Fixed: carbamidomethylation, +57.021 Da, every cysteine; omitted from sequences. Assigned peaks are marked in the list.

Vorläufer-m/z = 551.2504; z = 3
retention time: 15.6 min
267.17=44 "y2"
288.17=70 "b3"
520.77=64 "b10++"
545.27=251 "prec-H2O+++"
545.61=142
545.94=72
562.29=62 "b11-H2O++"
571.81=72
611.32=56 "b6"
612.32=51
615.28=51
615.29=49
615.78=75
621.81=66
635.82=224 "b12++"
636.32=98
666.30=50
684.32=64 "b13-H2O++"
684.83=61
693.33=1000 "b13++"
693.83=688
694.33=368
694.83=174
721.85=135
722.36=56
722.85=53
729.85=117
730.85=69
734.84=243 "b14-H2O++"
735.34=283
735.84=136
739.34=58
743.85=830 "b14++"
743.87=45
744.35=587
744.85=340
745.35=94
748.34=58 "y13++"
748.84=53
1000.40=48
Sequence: GVMVSHRSGETEDTF
Confidence in the match: 0.99
Mods: none; Elemental formula: C68H106N20O26S; Precursor error: -0.9 ppm; Share of listed intensity explained: 42%; Bonds covered: 7 of 14; Neutral mass: 1650.729 Da; Order taken from the database: G1-V2, V4-H6, R7-E10, T11-E12

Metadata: organism=Homo sapiens. Protein digestion was performed with chymotrypsin. Acquisition was done on timsTOF Pro 2. Fragment masses are of low resolution, good to about 0.5 m/z.